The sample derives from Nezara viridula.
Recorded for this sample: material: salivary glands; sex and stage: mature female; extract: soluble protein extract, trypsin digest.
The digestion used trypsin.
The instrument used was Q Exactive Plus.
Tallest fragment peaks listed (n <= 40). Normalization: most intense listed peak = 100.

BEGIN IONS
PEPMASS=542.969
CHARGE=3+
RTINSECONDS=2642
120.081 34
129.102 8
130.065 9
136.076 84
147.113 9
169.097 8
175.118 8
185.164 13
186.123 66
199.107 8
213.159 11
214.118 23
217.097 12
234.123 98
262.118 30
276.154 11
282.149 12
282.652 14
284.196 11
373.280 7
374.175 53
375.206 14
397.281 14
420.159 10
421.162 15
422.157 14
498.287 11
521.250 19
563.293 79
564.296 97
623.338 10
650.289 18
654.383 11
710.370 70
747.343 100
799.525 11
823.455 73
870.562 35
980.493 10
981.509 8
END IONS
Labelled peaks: y1 = 175.118 | y4 = 521.250 | y5 = 650.289 | y6 = 747.343 | y6++ = 374.175 | b2 = 213.159 | b3 = 284.196 | b4 = 397.281 | a2 = 185.164
Potential peptides: {"VIAIIAEGIPENMTR": "confident, 99%"}
PTMs: none
Molecular formula: C71H123N19O22S
Matched intensity: 21%
Cleavages seen: 7 of 14
Protein: ATP-citrate synthase (NEZAVI_LOCUS9410, A0A9P0HD35)
Protein positions: 576-590
Species: Nezara viridula
Neutral mass: 1625.885 Da
Residues the ladder does not order: V1-I2, I5-I9, N12-T14